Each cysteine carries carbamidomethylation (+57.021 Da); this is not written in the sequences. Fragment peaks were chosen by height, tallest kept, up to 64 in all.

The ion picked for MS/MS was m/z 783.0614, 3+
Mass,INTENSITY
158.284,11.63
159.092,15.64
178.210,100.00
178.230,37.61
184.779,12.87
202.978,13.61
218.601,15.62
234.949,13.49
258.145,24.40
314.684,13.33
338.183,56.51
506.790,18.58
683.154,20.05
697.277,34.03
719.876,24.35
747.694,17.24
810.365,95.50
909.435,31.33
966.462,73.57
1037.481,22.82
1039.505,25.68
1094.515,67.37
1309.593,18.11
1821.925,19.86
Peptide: SGLAAK[+114.0429]HFIDVGAGVIDEDYR
Certainty: 90%
Not ruled out: none in contention
PTMs: a diglycine remnant of ubiquitin on K6; Elemental formula: C103H159N29O34; Calculated monoisotopic mass: 2346.1604 Da; Explained intensity: 55%; Backbone bonds with an ion: 8 of 20; Protein: Deoxyuridine 5'-triphosphate nucleotidohydrolase, mitochondrial (DUT, P33316); Position in protein: 174-194; Species: Homo sapiens; Precursor neutral mass: 2346.162 Da; Order taken from the database: S1-L3, A4-V11, D17-D19, Y20-R21
Fragment annotation:
b3 258.145
y2 338.183
y5 697.277
b14 2+ 719.876
y6 810.365
y7 909.435
y8 966.462
y9 1037.481
y10 1094.515

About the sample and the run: The sample was obtained from Homo sapiens. Recorded for this sample: strain: HEK293T; material: cells; extract: K-ε-GG ubiquitin remnant peptide enrichment. Digestion enzyme: trypsin. Mass spectrometer: Orbitrap Fusion Lumos. Fragmentation method: HCD.